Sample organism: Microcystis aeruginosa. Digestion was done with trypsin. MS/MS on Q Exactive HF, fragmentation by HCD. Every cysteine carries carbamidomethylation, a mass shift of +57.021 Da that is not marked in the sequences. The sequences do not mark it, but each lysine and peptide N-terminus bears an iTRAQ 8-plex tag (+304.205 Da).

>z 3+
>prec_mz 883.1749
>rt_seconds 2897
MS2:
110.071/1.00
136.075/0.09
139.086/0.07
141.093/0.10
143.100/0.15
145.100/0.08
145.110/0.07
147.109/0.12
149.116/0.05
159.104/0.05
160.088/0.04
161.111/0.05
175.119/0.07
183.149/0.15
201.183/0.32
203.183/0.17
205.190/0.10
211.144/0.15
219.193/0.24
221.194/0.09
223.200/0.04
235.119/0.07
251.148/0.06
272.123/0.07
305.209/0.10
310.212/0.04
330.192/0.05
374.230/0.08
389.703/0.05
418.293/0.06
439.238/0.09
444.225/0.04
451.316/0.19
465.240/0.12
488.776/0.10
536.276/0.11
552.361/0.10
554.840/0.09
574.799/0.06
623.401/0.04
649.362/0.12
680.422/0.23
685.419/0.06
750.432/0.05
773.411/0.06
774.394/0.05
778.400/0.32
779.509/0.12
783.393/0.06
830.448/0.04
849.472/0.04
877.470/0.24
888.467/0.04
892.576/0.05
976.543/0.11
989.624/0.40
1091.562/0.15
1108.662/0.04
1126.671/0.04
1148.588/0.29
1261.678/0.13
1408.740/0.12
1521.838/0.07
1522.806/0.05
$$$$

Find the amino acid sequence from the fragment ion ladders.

The neutral mass is 2646.503 Da for the 3+ precursor at m/z 883.1749.

Start at 19.018 (water plus a proton) and follow the y series from the C-terminus:
y1 451.316: +432.298 = K(+304.21)
y2 552.361: +101.045 = T
y3 623.401: +71.040 = A
y4 680.422: +57.021 = G
y6 892.576: +212.154 = a gap that fits L/I + V (order open)
y7 989.624: +97.048 = P
y8 1126.671: +137.047 = H
Delta mass, final y ion to intact peptide (MH+): 1520.84 = an unread stretch

Here is the b series, read from the N-terminus and starting from a proton (1.007):
b1 465.240: +464.233 = C(+57.02) with the terminal +304.21
b2 536.276: +71.036 = A
b3 649.362: +113.086 = L/I
b4 778.400: +129.038 = E
b5 877.470: +99.070 = V
b6 976.543: +99.073 = V
b7 1091.562: +115.019 = D
b8 1148.588: +57.026 = G
b9 1261.678: +113.090 = L/I
b10 1408.740: +147.062 = F
b11 1521.838: +113.098 = L/I

That gives CALEVVDGLFLHP[212.154]GATK; these steps do not settle the rest. I and L are not distinguished.

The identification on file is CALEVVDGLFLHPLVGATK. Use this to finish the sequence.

LV accounts for the 212.154 gap (calc. 212.152).
The peptide's calculated mass is 2646.503 Da.

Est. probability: 99%
What each peak is:
y1: 451.316
y2: 552.361
y3: 623.401
y4: 680.422
y6: 892.576
y7: 989.624
y8: 1126.671
b1: 465.240
b2: 536.276
b3: 649.362
b4: 778.400
b5: 877.470
b6: 976.543
b7: 1091.562
b8: 1148.588
b9: 1261.678
b10: 1408.740
b11: 1521.838
y8-H2O: 1108.662
y8-H2O++: 554.840
y10-NH3++: 685.419
a5: 849.472
int(PL-CO): 183.149
int(PL): 211.144
int(HP): 235.119
int(LH): 251.148
int(VDG): 272.123
int(PLV): 310.212
immonium H: 110.071
tag ion: 305.209